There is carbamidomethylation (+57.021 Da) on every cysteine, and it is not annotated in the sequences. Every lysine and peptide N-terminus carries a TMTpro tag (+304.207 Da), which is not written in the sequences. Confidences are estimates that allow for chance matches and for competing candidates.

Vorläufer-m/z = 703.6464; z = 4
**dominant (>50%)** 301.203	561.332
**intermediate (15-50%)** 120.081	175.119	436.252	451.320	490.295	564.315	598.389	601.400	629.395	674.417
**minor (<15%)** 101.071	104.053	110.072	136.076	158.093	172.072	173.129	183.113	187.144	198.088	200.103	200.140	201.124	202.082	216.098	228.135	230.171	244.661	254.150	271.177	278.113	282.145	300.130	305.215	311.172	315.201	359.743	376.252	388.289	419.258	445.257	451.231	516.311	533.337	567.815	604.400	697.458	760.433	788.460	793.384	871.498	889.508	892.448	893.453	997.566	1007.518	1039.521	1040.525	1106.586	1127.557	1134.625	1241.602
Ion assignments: 451.32 (y1 +K) | 598.39 (y2 +F) | 697.46 (y3 +V) | 997.57 (y6 +GDQ) | 1134.63 (y7 +H) | 567.82 (y7(2+)) | 419.26 (b1 +N) | 490.30 (b2 +A) | 561.33 (b3 +A) | 674.42 (b4 +L) | 788.46 (b5 +N) | 889.51 (b6 +T) | 871.50 (b6-H2O) | 533.34 (a3) | 101.07 (Imm-Q) | 110.07 (Imm-H) | 120.08 (Imm-F) | 136.08 (Imm-Y) | 305.22 (tag ion)
Suggested sequence: NAALNTIVTVYNVHGDQVFK [0.99]
Mods: only the fixed ones
Chemical formula: C115[13C]14H205N29[15N]4O36
Theoretical neutral mass: 2810.5576 Da
Mass error: -0.4 ppm
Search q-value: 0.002
Protein: Cytoskeleton-associated protein 5 (CKAP5, Q14008)
Residues: 1384-1403
Species: Homo sapiens
Precursor neutral mass: 2810.556 Da
Order not fixed by the main ion series: I7-V13, G15-Q17

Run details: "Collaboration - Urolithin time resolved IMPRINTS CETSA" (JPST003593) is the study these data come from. The sample comes from Homo sapiens. Recorded for this sample: strain: HEK293; material: cells; fraction: 18. enzyme=trypsin. Tandem mass spectra were obtained on Q Exactive by means of HCD fragmentation.